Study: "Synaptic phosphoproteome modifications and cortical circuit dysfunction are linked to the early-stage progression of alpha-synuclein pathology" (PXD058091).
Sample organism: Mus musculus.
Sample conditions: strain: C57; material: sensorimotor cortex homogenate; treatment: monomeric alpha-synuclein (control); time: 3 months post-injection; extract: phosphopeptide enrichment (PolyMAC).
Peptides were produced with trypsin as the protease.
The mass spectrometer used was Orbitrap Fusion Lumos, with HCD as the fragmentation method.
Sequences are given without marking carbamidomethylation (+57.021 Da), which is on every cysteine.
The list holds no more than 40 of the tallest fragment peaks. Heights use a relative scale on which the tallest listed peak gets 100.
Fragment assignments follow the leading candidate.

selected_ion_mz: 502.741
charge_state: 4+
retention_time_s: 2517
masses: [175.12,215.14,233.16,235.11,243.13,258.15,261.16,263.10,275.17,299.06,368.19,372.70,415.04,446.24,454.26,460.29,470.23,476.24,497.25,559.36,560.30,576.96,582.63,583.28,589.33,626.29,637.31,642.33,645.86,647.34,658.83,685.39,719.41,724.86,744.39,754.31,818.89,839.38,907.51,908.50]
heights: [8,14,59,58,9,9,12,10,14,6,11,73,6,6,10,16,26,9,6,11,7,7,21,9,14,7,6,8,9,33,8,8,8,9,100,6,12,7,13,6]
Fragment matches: 215.14 (a2) | 818.89 (y14^2+) | 368.19 (y6^2+) | 476.24 (y4) | 258.15 (y2-18) | 243.13 (b2) | 724.86 (y12^2+) | 658.83 (y11-17^2+)
Leading candidate: IEEGMDQINKDMKEAEK (confidence 90%)
Theoretical neutral mass: 2006.9289 Da; Matched intensity: 12%; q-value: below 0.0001; Protein: Synaptosomal-associated protein 25 (Snap25, P60879); Order not fixed by the main ion series: I1-E2, G4-M5, D6-D11, M12-K13, E14-K17